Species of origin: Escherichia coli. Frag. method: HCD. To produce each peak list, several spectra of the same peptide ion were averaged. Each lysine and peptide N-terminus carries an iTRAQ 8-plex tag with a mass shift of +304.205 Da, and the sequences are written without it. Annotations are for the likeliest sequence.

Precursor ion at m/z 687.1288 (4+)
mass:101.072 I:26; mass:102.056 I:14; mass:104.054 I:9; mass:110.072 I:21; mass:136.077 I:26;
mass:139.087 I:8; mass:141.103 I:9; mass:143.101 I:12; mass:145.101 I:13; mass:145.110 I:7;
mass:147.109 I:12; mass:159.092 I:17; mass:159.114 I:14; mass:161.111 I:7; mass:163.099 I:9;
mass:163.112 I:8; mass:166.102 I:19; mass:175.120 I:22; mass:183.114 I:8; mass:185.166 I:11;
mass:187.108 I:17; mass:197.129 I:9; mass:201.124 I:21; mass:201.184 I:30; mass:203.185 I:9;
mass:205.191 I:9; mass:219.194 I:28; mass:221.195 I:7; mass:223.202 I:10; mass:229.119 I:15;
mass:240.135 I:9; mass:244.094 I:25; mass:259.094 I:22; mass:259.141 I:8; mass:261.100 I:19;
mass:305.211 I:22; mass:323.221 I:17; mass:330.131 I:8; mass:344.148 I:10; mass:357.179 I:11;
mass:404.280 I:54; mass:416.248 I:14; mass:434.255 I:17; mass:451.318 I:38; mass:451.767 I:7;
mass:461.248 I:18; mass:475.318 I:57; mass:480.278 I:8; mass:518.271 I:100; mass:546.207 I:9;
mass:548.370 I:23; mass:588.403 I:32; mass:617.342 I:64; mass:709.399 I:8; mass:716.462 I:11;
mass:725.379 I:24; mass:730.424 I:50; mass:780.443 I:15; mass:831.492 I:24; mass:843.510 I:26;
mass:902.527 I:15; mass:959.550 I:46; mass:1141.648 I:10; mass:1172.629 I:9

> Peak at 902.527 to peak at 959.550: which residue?
Subtraction gives 57.023, which matches the residue mass of glycine (G) (57.021).

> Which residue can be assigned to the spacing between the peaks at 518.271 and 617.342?
The spacing comes out at 99.071. That corresponds to valine (V), residue mass 99.068.

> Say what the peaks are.
175.120  y1 +R
461.248  y4 +GQT
518.271  y5 +G
617.342  y6 +V
730.424  y7 +L
843.510  y8 +I
1172.629  y11 +DDV
404.280  b1 +V
475.318  b2 +A
588.403  b3 +L
716.462  b4 +Q
831.492  b5 +D
902.527  b6 +A
959.550  b7 +G
259.141  y2-NH3
1141.648  b9-H2O
159.114  internal SV-CO
183.114  internal LS-H2O
187.108  internal SV
201.124  internal LS
229.119  internal DI
244.094  internal QD
330.131  internal DDV
344.148  internal DID
357.179  internal LQD
101.072  imm Q
305.211  cleaved tag

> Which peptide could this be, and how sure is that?
VALQDAGLSVSDIDDVILVGGQTR
Confidence: 0.99

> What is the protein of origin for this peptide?
Chaperone protein DnaK (dnaK, P0A6Y8), residues 322 to 345.

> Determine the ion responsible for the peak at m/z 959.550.
The signal at m/z 959.550 is annotated b7: the first 7 residues (VALQDAG), charge 1+.

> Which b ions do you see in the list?
b1, b2, b3, b4, b5, b6 and b7.

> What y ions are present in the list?
y1, y4, y5, y6, y7, y8 and y11.